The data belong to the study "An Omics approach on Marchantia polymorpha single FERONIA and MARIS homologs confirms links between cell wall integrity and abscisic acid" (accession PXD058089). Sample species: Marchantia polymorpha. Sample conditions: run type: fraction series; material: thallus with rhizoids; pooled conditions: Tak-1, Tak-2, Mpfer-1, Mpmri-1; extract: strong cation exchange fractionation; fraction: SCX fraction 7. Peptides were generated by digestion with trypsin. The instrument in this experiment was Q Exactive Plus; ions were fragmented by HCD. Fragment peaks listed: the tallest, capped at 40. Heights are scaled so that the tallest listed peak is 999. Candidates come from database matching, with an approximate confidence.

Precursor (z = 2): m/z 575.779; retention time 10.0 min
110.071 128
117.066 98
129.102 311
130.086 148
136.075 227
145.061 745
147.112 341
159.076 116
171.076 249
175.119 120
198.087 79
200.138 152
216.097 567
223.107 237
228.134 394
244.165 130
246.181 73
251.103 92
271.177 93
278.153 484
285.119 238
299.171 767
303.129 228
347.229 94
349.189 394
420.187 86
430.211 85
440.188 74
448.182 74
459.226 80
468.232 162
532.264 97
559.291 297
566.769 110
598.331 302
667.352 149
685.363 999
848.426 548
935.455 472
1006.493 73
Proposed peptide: SGASYSGGHTVK (99%)
Theoretical neutral mass: 1149.5415 Da
Share of listed intensity explained: 67%
Backbone bonds with an ion: 9 of 11
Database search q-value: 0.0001
Protein: Probable glucan 1,3-alpha-glucosidase (AXG93_2139s1020, A0A176WKH6)
Organism: Marchantia polymorpha
Neutral mass: 1149.543 Da
Ion assignments:
- y7, 685.363
- b2, 145.061
- b3, 216.097
- y8, 848.426
- y9, 935.455
- y1, 147.112
- y1-H2O, 129.102
- y6, 598.331
- b4-H2O, 285.119
- int(SY-CO), 223.107
- b4, 303.129
- Imm-Y, 136.075
- y9 2+, 468.232
- y7-H2O, 667.352
- y1-NH3, 130.086
- Imm-H, 110.071
- int(AS), 159.076
- parent-H2O 2+, 566.769
- a2, 117.066
- y11 2+, 532.264
- y3, 347.229
- int(SY), 251.103
- y9-H2O 2+, 459.226
- b3-H2O, 198.087
- b5-H2O, 448.182
- y10, 1006.493
- y2, 246.181